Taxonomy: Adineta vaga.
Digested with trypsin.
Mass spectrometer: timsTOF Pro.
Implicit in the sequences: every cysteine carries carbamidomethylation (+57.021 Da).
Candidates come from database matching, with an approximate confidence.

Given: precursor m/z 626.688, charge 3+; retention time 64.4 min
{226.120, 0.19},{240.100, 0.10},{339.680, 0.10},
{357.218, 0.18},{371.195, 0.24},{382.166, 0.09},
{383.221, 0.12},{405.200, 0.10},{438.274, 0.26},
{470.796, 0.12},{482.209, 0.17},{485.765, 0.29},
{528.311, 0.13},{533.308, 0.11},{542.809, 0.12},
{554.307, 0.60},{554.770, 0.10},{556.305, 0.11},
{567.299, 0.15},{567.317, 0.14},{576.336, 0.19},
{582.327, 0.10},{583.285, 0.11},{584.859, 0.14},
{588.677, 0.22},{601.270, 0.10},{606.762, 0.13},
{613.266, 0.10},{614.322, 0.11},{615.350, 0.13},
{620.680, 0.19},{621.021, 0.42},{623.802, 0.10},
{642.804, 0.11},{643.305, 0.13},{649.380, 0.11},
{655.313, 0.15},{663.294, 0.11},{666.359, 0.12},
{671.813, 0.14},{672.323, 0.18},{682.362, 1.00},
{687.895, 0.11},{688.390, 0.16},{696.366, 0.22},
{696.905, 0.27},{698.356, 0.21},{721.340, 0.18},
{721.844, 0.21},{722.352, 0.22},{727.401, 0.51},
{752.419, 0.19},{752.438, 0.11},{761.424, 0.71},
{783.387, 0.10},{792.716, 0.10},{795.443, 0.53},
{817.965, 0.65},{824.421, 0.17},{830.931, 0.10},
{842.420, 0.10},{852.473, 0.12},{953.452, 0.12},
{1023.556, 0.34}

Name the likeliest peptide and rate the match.
DKIEQIKDILQEIHR
Estimated probability: 99%

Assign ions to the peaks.
682.36 (y5); 761.42 (y12++); 817.97 (y13++); 554.31 (y4); 795.44 (y6); 727.40 (b6); 621.02 (prec-NH3+++); 1023.56 (y8); 485.77 (b8++); 696.91 (y11++); 371.20 (int(IEQ)); 620.68 (prec-H2O+++); 752.42 (y12-H2O++); 226.12 (b2-H2O); 576.34 (y9++); 357.22 (b3); 688.39 (y11-NH3++); 567.32 (y9-H2O++); 852.47 (b14++); 614.32 (b5); 687.90 (y11-H2O++); 533.31 (b9-H2O++)

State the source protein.
Nucleoporin Nup54 alpha-helical domain-containing protein (XAT740_LOCUS6654, A0A813XSX1, Adineta ricciae), residues 546 to 560 (other genes whose proteins hold it: 1).

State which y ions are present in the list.
y4, y5, y6, y8, y9, y11, y12 and y13.

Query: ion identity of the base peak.
That's y5 at m/z 682.362, in other words the last 5 residues (QEIHR), charge 1+.

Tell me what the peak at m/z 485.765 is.
The ion b8++ accounts for m/z 485.765: the first 8 residues (DKIEQIKD), charge 2+.